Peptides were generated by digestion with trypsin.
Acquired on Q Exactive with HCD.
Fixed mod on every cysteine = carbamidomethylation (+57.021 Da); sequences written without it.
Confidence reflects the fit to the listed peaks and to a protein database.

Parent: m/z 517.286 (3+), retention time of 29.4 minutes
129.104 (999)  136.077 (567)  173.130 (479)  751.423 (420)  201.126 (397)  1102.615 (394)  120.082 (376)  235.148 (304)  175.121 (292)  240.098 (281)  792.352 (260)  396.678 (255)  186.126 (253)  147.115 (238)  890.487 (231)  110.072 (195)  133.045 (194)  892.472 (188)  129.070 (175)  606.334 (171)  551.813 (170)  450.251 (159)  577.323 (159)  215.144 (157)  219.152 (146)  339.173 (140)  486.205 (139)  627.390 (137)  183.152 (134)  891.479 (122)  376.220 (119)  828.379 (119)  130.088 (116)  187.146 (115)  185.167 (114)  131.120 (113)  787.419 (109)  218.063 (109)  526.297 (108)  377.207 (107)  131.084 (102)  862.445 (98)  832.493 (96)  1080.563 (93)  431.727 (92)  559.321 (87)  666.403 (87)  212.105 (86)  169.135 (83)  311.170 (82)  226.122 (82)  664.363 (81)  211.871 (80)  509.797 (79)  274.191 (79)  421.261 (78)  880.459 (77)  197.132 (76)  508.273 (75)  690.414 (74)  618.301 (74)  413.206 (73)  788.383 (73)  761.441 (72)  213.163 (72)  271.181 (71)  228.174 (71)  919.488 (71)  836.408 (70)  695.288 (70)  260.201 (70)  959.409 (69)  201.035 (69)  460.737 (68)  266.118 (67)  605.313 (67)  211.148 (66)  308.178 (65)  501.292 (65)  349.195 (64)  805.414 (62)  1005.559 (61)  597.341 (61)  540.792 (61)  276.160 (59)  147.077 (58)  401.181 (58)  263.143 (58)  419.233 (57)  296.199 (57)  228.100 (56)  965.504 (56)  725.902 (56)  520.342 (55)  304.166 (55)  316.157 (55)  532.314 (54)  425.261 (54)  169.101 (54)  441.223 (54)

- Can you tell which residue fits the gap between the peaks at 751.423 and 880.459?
  Peak-to-peak difference 129.036; matches glutamate (E), residue mass 129.043.

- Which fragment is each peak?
  y1 147.115, y2 260.201, y4 526.297, y6 751.423, y7 880.459, y9 1080.563, y9(2+) 540.792, y10(2+) 597.341, y1-18 129.104, y1-17 130.088, y7-18 862.445, y7-18(2+) 431.727, b2-18 240.098, b3-18 339.173, imm H 110.072

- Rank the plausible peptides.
  EQVLSLEPQHELK
Match probability: 0.99
Not ruled out: none close

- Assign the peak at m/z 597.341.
  Ion: y10(2+). m/z: 597.341. Corresponds to the last 10 residues (LSLEPQHELK), charge 2+.

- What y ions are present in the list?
  y1, y2, y4, y6, y7, y9 and y10.

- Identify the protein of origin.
  Vesicle-associated membrane protein-associated protein B/C (VAPB, O95292), residues 5 to 17.

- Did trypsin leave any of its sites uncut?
  Missed sites: 0.